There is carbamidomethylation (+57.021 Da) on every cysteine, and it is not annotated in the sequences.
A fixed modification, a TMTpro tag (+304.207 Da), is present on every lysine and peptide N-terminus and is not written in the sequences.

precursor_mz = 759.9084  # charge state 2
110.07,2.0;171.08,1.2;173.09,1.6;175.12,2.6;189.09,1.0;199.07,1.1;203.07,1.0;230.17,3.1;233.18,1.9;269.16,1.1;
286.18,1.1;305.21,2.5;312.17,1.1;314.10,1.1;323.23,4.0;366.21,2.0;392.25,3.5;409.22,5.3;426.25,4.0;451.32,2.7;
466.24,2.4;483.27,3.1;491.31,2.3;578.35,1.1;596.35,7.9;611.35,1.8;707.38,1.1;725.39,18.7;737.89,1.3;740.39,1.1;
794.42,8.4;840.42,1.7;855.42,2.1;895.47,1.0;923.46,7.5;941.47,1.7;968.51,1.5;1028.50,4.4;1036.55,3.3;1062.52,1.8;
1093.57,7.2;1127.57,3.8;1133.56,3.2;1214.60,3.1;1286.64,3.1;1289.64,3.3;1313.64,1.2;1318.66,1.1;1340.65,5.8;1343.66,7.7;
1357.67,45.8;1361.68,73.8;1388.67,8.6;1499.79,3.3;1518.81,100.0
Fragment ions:
- 175.12: y1
- 426.25: y4
- 483.27: y5
- 596.35: y6
- 725.39: y7
- 840.42: y8
- 941.47: y9
- 1028.50: y10
- 1127.57: y11
- 392.25: b1
- 491.31: b2
- 578.35: b3
- 794.42: b5
- 923.46: b6
- 1036.55: b7
- 1093.57: b8
- 312.17: y3-NH3
- 409.22: y4-NH3
- 466.24: y5-NH3
- 707.38: y7-H2O
- 895.47: a6
- 1518.81: prec
- 305.21: tag ion
Leading candidate: SVSTDELGPPGR - 0.99
Mods: only the fixed ones
Molecular formula: C58[13C]7H108N16[15N]2O23
Calculated mass: 1517.8010 Da
Mass error: +0.8 ppm
Matched intensity: 50%
Precursor neutral mass: 1517.802 Da

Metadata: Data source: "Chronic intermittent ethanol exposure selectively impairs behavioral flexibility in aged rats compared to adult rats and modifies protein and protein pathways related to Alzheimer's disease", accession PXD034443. Sample: Rattus norvegicus. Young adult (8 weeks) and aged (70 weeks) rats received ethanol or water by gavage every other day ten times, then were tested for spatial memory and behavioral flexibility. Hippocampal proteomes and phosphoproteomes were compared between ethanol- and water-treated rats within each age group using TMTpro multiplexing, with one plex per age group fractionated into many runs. Experimental condition: material: hippocampus; time: aged (70 weeks old at start); tmt mix: ethanol gavage and water gavage rats; fraction: 15. Cleavage enzyme: trypsin. The mass spectrometer was Q Exactive HF.